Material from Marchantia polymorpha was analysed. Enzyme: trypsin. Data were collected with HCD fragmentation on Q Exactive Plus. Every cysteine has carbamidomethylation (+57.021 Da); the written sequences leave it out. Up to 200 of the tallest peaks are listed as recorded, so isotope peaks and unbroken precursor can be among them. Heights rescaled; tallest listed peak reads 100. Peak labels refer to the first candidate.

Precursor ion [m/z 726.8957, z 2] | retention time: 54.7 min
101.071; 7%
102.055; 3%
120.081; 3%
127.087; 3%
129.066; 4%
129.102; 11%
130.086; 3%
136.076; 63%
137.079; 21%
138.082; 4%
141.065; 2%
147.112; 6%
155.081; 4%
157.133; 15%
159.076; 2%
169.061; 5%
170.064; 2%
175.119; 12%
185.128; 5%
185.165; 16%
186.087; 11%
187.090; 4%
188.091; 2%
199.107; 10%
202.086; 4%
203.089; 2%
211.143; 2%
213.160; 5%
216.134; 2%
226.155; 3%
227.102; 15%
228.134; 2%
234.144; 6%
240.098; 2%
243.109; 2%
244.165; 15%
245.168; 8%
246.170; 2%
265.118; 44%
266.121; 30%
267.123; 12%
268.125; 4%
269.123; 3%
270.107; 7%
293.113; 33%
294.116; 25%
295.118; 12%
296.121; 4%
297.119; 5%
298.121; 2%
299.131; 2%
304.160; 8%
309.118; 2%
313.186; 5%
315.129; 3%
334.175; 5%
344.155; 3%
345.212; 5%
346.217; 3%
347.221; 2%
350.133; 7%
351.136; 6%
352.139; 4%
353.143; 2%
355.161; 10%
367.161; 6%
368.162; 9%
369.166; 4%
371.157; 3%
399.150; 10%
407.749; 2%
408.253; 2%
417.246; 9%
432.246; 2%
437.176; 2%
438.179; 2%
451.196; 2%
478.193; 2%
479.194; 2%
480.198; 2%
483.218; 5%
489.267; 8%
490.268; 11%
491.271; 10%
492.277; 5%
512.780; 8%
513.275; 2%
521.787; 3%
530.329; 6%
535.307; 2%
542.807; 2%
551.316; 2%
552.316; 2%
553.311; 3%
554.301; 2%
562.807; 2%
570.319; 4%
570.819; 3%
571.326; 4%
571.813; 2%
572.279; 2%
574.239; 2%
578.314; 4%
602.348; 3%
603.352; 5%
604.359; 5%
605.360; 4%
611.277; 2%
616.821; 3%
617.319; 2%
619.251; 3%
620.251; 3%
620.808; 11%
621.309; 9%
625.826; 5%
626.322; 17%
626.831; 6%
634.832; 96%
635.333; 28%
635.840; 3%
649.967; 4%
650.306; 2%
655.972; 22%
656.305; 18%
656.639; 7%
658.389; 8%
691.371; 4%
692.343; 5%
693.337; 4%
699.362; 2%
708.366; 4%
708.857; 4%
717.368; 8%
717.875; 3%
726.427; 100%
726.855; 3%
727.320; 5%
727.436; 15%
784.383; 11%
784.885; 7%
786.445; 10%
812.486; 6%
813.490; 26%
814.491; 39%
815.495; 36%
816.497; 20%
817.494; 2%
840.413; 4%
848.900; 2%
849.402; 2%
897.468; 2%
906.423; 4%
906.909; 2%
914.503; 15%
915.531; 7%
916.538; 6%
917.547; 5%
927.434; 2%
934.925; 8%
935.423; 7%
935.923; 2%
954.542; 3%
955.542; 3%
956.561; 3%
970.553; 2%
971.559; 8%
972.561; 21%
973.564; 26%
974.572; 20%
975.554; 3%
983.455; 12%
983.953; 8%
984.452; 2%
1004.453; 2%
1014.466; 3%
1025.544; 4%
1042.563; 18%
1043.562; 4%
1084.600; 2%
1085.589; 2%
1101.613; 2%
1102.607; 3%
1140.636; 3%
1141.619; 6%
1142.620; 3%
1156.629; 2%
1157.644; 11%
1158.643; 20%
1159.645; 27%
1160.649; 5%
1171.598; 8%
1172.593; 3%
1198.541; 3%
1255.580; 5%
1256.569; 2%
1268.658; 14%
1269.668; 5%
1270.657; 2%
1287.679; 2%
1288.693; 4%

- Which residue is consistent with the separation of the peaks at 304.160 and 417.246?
  The observed gap, 113.086, agrees with the residue mass of leucine or isoleucine (L/I), 113.084.

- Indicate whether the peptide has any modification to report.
  No, none.

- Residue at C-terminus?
  It is arginine (R).

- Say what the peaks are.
  634.832 y10++; 635.333 y10++ M+1; 1042.563 y8+; 626.322 y10-NH3++; 157.133 a2+; 914.503 y7+; 1268.658 y10+; 175.119 y1+; 355.161 PEQ internal; 786.445 y6+; 417.246 y3+; 512.780 y8-H2O++; 1171.598 y9+; 304.160 y2+; 658.389 y5+; 101.071 immonium Q; 530.329 y4+; 185.128 b2+; 1269.668 y10+ M+1; 483.218 PEQQ internal; 625.826 y10-H2O++; 1025.544 y8-NH3+; 691.371 y11++; 906.423 b8-NH3+; 1043.562 y8+ M+1; 521.787 y8++; 102.055 immonium E; 635.840 y10++ M+2; 1172.593 y9+ M+1; 611.277 PEQQQ internal; 513.275 y8-NH3++

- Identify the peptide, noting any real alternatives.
  ALPEQQQQLLER
Confidence in the match: 0.99

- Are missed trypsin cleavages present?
  No.

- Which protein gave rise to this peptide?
  Helicase ATP-binding domain-containing protein (Mp_1g05510, A0AAF6ALU7), residues 863 to 874; number of other genes with the same peptide: 1.